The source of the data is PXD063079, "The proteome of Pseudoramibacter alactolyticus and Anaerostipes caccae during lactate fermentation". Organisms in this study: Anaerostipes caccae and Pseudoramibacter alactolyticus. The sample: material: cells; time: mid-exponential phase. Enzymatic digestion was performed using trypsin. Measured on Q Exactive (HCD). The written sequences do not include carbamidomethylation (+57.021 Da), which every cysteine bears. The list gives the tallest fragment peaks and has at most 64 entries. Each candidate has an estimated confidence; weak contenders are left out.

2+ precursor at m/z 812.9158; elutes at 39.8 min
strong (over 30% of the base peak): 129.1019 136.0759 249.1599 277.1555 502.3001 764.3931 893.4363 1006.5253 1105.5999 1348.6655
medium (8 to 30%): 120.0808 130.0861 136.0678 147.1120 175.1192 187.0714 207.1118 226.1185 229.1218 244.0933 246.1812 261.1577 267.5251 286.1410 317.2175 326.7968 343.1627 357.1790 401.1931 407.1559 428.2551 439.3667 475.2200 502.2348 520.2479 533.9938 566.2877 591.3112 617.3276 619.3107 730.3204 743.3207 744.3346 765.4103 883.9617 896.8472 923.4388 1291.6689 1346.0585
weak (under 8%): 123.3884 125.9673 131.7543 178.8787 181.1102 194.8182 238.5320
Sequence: LYGGEVIEFDGQAVK 99%
Molecular formula: C74H113N17O24
Calculated mass: 1623.8144 Da
Precursor mass error: +1.6 ppm
Cleavages seen: 11 of 14
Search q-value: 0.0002
Residues whose order the peaks leave open: L1-Y2, G4-E5, G11-Q12
Ions assigned: 120.0808 [immonium F], 129.1019 [y1-H2O], 130.0861 [y1-NH3], 136.0759 [immonium Y], 147.1120 [y1], 187.0714 [internal GE], 244.0933 [internal GGE], 246.1812 [y2], 249.1599 [a2], 277.1555 [b2], 286.1410 [internal GEV], 317.2175 [y3], 343.1627 [internal GGEV], 407.1559 [internal YGGE], 428.2551 [y4-NH3], 502.2348 [b5-H2O], 502.3001 [y5], 520.2479 [b5], 591.3112 [a6], 617.3276 [y6], 619.3107 [b6], 764.3931 [y7], 893.4363 [y8], 1006.5253 [y9], 1105.5999 [y10], 1291.6689 [y12], 1348.6655 [y13]